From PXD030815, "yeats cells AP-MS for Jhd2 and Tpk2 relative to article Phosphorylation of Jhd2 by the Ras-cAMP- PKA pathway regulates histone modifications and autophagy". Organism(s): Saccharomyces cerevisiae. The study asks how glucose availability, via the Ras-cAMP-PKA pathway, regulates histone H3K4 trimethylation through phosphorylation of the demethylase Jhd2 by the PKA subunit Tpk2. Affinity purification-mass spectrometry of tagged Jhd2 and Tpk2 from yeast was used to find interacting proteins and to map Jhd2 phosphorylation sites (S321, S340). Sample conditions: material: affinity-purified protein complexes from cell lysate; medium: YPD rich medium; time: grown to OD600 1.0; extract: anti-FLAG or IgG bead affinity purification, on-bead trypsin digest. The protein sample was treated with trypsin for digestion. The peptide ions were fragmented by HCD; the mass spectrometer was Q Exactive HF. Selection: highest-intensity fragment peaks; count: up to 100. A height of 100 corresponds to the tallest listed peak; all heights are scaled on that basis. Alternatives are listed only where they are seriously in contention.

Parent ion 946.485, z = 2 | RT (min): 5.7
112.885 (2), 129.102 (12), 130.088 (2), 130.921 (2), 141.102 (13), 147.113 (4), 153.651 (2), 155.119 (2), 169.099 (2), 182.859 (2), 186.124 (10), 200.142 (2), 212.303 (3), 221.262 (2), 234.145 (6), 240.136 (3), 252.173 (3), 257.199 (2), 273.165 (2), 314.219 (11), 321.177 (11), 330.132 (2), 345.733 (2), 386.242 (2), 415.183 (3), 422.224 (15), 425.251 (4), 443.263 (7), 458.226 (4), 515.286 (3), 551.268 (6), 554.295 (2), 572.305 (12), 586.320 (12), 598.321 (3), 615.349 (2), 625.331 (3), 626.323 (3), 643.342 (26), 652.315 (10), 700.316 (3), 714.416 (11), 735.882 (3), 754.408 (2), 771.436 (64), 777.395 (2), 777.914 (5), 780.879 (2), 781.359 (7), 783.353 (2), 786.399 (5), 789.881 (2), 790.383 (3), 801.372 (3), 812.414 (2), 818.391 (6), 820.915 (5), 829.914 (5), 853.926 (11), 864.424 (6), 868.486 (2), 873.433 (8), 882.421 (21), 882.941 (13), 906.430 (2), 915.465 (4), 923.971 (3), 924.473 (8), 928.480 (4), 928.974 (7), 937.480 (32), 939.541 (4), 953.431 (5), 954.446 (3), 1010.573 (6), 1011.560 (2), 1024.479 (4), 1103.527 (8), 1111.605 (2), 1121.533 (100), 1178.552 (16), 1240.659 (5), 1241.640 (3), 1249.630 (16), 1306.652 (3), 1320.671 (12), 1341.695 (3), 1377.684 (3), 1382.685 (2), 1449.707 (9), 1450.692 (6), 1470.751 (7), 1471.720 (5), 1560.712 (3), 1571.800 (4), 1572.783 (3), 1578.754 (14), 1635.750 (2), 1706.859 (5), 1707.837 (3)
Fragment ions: y1-H2O 129.102, y1-NH3 130.088, internal PA-CO 141.102, y1 147.113, internal PA 169.099, b1 186.124, internal AK 200.142, y2 234.145, internal PAA 240.136, b2 314.219, y3 321.177, internal EEA 330.132, y4 422.224, b3-H2O 425.251, b3 443.263, internal KEEA 458.226, y5 551.268, b4-H2O 554.295, b4 572.305, a5 615.349, b5-H2O 625.331, b5 643.342, y6 652.315, b13++ 735.882, b6-NH3 754.408, b6 771.436, b14-H2O++ 777.395, y15-H2O++ 780.879, y7 781.359, b14++ 786.399, y15++ 789.881, y15++ iso1 790.383, b15-H2O++ 820.915, b15++ 829.914, y16++ 853.926, b16-H2O++ 864.424, b7 868.486, b16++ 873.433, prec-H2O++ 937.480, b9 1010.573, y10 1024.479, y11-H2O 1103.527, b10 1111.605, y11 1121.533, b11 1240.659, y12 1249.630, y13 1320.671, b12 1341.695, y14 1449.707, b13 1470.751, b14 1571.800, y15 1578.754, y16 1706.859
Plausible peptides:
1. (+57.02)-KKEEAKPAATETETSSK (prob. 85%)
2. K(+57.02)KEEAKPAATETETSSK (prob. 5%)
Localization is not certain.
PTMs: carbamidomethylation on the N-terminus
Cleavages seen: 15 of 16
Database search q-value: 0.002
Source protein: Elongation factor 1-gamma 1 (CAM1, P29547)
Order taken from the database: none